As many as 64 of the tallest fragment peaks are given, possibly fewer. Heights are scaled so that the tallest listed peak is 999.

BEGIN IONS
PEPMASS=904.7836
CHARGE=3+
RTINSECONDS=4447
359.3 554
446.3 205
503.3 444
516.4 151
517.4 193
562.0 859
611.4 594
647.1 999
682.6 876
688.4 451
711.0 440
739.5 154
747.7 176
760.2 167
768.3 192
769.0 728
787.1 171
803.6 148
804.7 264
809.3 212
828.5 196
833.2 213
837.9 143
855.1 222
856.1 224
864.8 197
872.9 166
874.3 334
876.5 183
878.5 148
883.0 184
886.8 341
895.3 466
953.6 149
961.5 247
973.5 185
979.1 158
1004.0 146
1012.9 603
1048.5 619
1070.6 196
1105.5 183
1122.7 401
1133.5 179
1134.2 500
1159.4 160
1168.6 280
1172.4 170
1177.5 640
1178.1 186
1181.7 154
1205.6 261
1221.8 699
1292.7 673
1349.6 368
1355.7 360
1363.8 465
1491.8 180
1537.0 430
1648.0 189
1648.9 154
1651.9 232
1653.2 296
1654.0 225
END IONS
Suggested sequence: [+304.2071]-AIASGVTFAVAAGN[+0.9840]ESSDAGQGSPSR, probability 0.95
Modifications: a TMTpro tag on the N-terminus and deamidation on N14
Calculated monoisotopic mass: 2711.3323 Da
Matched intensity: 56%
Bond coverage: 13 of 25
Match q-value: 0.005
Protein match: Serine protease (DEJ46_01120, A0A5P2ANH1)
Residues: 267-292
Protein's organism: Streptomyces venezuelae
Measured neutral mass: 2711.329 Da
Matched peaks: 359.3 = y3 | 446.3 = y4 | 503.3 = y5 | 688.4 = y7 | 874.3 = y9 | 961.5 = y10 | 1048.5 = y11 | 1177.5 = y12 | 1292.7 = y13 | 647.1 = y13^2 | 1349.6 = y14 | 1491.8 = y16 | 803.6 = b6 | 1122.7 = b9 | 1221.8 = b10 | 611.4 = b10^2 | 1363.8 = b12 | 682.6 = b12^2 | 833.2 = b15^2 | 876.5 = b16^2 | 1012.9 = b19^2 | 1105.5 = b21^2 | 1134.2 = b22^2 | 787.1 = y17-H2O^2 | 1004.0 = b19-H2O^2 | 1168.6 = b23-H2O^2 | 711.0 = y15^2 or b13^2

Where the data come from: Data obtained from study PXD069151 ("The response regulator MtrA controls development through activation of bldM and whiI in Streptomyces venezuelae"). Sample species: Streptomyces venezuelae. Conditions of this sample: strain: NRRL B-65442; material: mycelium from agar colonies; time: 5 days; mixed channels: wild type and mtrA deletion, each on MYM agar and R2YE agar; genome: NZ_CP018074.1. Digested with trypsin. These are CID spectra acquired on Orbitrap Eclipse. The fragment scans are low resolution (about ±0.5 m/z).